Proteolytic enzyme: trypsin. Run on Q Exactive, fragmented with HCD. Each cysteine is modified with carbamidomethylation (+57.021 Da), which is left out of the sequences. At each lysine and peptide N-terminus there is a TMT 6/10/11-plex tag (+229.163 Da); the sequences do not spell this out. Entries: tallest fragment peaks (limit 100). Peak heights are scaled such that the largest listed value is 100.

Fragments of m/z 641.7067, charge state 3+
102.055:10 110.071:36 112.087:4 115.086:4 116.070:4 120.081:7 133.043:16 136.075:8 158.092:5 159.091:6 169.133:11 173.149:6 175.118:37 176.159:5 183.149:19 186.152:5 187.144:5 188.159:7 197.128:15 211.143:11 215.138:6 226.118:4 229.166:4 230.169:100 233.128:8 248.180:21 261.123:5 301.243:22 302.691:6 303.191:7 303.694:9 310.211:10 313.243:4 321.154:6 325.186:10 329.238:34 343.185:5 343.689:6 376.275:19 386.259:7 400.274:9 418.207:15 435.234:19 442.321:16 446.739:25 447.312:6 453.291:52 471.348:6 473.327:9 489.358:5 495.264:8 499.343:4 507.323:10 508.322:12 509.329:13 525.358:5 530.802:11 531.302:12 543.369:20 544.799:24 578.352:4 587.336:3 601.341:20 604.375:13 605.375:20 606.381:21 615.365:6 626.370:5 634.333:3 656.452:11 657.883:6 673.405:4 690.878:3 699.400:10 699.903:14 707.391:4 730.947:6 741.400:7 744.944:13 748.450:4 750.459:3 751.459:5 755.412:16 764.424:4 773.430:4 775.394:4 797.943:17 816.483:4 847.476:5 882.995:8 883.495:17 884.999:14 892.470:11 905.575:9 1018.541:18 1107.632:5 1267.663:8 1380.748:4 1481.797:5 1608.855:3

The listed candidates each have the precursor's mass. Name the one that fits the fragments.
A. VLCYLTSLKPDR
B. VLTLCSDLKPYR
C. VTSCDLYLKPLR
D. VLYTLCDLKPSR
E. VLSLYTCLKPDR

B fits best.

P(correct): 99%
Labelled peaks:
ion	m/z
Imm-R-NH3	112.087
Imm-C(cam)	133.043
Imm-Y	136.075
y1-NH3+	158.092
y1+	175.118
tag ion	230.169
a1+	301.243
y2-NH3+	321.154
b1+	329.238
y3-NH3+	418.207
y3+	435.234
b2+	442.321
y5++	453.291
b3-H2O+	525.358
b3+	543.369
y8++	634.333
b4+	656.452
int. SDLK	673.405
y9++	690.878
y10++	741.400
b9++	744.944
y11++	797.943
b5+	816.483
y5+	905.575
b7+	1018.541
y7+	1107.632
y8+	1267.663
y9+	1380.748
y10+	1481.797